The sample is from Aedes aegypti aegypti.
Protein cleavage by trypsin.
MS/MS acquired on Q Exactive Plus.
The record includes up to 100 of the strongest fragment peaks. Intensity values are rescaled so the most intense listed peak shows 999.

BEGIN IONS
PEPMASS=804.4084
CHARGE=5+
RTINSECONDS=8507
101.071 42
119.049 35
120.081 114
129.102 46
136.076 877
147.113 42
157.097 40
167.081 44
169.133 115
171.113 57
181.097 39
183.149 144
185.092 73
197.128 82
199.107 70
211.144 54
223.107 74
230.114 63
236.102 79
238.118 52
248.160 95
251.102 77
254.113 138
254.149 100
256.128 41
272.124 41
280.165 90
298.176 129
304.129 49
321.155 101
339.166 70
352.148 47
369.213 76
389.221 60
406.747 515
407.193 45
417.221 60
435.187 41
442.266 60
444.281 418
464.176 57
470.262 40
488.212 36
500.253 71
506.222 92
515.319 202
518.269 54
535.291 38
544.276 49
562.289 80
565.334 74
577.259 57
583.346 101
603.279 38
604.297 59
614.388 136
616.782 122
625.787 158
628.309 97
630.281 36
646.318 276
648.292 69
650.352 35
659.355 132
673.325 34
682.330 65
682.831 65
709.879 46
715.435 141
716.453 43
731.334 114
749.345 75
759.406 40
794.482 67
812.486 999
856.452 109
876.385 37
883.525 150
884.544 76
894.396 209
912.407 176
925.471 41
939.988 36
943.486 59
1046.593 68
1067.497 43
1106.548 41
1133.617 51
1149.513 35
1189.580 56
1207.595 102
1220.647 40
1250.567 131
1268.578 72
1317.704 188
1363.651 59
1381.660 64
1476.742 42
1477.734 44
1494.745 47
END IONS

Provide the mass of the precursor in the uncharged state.
4017.006 Da [(m/z − 1.00728) × 5].

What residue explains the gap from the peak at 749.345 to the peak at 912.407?
Between the peaks lies a gap of 163.062, matching tyrosine (Y), for which the residue mass is 163.063.

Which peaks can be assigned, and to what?
147.113 is y1, 248.160 is y2, 444.281 is y4, 515.319 is y5, 614.388 is y6, 715.435 is y7, 812.486 is y8, 406.747 is y8^2+, 883.525 is y9, 442.266 is y9^2+, 1046.593 is y10, 1133.617 is y11, 1220.647 is y12, 1317.704 is y13, 659.355 is y13^2+, 709.879 is y14^2+, 939.988 is y18^2+, 464.176 is b5, 577.259 is b6, 648.292 is b7, 749.345 is b8, 912.407 is b9, 1268.578 is b13, 1381.660 is b14, 1494.745 is b15, 129.102 is y1-H2O, 794.482 is y8-H2O, 650.352 is y13-H2O^2+, 630.281 is b7-H2O, 731.334 is b8-H2O, 894.396 is b9-H2O, 1149.513 is b12-H2O, 1250.567 is b13-H2O, 1363.651 is b14-H2O, 1476.742 is b15-H2O, 157.097 is internal VG, 167.081 is internal PS-H2O, 169.133 is internal PV-CO, 171.113 is internal VA, 181.097 is internal TP-H2O, 183.149 is internal LP-CO, 185.092 is internal PS, 197.128 is internal PV, 199.107 is internal TP, 211.144 is internal LP, 223.107 is internal SY-CO, 230.114 is internal TQ, 238.118 is internal PGT-H2O, 251.102 is internal SY, 254.113 is internal PSS-H2O, 254.149 is internal PVG, 256.128 is internal PGT, 272.124 is internal PSS, 280.165 is internal PIS-H2O, 298.176 is internal PIS, 352.148 is internal SYT, 369.213 is internal APTV, 435.187 is internal PSSY, 470.262 is internal PGTTL, 506.222 is internal PSSYA, 562.289 is internal PISYT, 565.334 is internal PTVAPV, 583.346 is internal PGTTLL, 603.279 is internal PSSYAP, 646.318 is internal PVGYTQ, 101.071 is imm(Q), 120.081 is imm(F), 136.076 is imm(Y), 1477.734 is b15-H2O M+1

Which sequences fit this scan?
1. FGGSDLATYPGTTLLPVGYTQPISYTPSSYAPTVAPVTK (90%)

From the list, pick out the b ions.
b5, b6, b7, b8, b9, b13, b14 and b15.